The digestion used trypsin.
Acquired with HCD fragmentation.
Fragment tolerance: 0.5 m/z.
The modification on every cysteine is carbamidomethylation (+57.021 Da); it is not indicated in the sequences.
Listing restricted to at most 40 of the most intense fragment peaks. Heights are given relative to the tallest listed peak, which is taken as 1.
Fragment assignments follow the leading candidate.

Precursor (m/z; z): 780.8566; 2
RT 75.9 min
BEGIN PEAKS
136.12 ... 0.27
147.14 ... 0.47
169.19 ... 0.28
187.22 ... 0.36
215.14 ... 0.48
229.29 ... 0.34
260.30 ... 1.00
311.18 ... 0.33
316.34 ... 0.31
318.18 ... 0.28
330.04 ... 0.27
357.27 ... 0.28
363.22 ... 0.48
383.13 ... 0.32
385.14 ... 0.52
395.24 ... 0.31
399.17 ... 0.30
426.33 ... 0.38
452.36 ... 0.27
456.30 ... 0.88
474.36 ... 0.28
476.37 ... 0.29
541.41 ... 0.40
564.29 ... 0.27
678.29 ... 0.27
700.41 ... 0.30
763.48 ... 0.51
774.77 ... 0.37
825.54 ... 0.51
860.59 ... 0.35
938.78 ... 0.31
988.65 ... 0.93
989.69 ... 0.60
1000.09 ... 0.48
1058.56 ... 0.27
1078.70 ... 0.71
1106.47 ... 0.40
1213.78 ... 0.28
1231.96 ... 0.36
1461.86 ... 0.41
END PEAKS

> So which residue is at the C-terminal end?
Aspartate (D)

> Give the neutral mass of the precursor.
The expression (m/z − 1.00728) × 2 evaluates to 1559.699 Da.

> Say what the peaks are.
363.22 y3, 476.37 y4, 678.29 y6, 825.54 y7, 988.65 y8, 1231.96 y11, 1461.86 y13, 215.14 b2, 330.04 b3, 474.36 b5, 1213.78 y11-H2O, 399.17 b4-H2O, 456.30 b5-H2O, 187.22 a2, 136.12 immonium Y, 989.69 y8 M+1

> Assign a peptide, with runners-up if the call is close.
VDDSGVYFDSLTKD
Posterior probability: 99%

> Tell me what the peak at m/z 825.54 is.
The peak at m/z 825.54 is y7: the last 7 residues (FDSLTKD), charge 1+.

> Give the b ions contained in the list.
b2, b3 and b5.

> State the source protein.
Uncharacterized protein DR_1314 (DR_1314, Q9RUR8), residues 81 to 94.